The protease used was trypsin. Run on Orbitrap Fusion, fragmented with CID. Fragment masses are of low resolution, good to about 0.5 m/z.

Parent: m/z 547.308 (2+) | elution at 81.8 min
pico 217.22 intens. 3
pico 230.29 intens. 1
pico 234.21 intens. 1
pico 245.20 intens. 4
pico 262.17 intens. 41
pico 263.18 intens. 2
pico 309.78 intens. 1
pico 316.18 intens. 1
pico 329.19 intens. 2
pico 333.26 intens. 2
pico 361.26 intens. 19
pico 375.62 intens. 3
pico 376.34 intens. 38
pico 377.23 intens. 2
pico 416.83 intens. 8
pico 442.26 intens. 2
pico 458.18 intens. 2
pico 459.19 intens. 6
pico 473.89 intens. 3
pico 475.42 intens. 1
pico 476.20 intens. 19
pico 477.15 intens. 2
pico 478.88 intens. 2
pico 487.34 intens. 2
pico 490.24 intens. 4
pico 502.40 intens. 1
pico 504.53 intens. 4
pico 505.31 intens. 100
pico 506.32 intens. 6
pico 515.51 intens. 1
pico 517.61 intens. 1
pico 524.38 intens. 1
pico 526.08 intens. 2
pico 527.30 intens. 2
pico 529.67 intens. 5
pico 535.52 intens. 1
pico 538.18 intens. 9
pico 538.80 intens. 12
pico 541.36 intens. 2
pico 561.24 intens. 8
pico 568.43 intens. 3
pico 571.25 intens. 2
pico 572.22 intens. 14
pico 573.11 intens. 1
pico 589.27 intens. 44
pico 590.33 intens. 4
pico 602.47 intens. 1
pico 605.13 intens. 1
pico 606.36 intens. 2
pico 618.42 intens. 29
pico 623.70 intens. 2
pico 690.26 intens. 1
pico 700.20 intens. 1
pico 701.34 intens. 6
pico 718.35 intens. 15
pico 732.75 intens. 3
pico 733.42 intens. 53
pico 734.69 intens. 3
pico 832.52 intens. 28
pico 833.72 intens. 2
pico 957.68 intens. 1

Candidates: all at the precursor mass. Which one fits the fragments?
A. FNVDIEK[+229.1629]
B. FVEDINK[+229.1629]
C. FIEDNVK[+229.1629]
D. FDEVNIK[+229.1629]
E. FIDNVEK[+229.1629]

FNVDIEK[+229.1629], labeled A. b and y ions matched in the spectrum: 12 for A, 4 for B, 8 for C, 5 for D and 8 for E.

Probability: 99%
Peak annotations: y2 (505.31) | y4 (733.42) | b5 (589.27) | b2 (262.17) | y1 (376.34) | y3 (618.42) | y5 (832.52) | b4 (476.20) | b3 (361.26) | b6 (718.35) | b5-NH3 (572.22) | p-H2O++ (538.18) | a5 (561.24) | y5++ (416.83) | y2 isotope (506.32) | b4-NH3 (459.19) | b6-NH3 (701.34) | b2-NH3 (245.20) | b5 isotope (590.33) | y6++ (473.89) | a3 (333.26) | b5-H2O (571.25) | y1 isotope (377.23) | b4 isotope (477.15) | b5-NH3 isotope (573.11)